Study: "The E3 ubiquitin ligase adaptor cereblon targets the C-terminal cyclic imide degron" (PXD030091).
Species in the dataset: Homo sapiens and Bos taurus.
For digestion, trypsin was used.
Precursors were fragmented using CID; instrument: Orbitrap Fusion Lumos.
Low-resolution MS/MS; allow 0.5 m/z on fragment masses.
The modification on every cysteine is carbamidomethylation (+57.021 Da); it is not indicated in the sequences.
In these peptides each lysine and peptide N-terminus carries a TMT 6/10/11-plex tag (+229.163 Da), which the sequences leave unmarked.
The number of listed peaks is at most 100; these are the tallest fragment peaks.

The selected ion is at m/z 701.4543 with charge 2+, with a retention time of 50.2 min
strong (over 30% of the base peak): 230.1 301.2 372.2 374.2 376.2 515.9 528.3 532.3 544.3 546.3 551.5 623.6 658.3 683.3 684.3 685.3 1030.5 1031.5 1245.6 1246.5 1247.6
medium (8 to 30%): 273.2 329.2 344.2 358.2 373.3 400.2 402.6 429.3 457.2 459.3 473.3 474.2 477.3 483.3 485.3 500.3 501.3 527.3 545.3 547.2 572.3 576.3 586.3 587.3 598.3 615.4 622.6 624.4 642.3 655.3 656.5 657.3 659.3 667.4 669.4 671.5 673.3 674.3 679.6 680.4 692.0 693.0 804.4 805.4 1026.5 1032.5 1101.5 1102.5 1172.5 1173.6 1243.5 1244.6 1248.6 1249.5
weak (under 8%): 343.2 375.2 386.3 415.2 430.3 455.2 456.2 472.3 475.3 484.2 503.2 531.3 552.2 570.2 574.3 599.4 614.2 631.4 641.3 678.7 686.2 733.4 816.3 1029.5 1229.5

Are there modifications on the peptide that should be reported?
No, nothing to report.

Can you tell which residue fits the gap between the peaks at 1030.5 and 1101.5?
The gap equals 71.0 and corresponds to alanine (A), which has a residue mass of 71.0.

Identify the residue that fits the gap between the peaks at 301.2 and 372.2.
The gap amounts to 71.0; the matching residue is alanine (A) at residue mass 71.0.

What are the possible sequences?
1. AAPEAKK [good, 90%]

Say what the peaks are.
ion	m/z
a1	273.2
b1	301.2
a2	344.2
y1-H2O	358.2
b2	372.2
b2 M+1	373.3
y1	376.2
y5(2+)	515.9
y6(2+)	551.5
a4	570.2
b4	598.3
b4 M+1	599.4
a5	641.3
b5	669.4
y2	733.4
y3	804.4
y3 M+1	805.4
b6	1026.5
y5	1030.5
y5 M+1	1031.5
y6	1101.5
y6 M+1	1102.5

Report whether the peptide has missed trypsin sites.
1 found, after K6.

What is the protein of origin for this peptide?
Nucleolin (NCL, P19338, Homo sapiens), residues 289 to 295; number of other genes with the same peptide: 1.

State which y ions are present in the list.
y1, y2, y3, y5 and y6.

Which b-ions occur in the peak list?
b1, b2, b4, b5 and b6.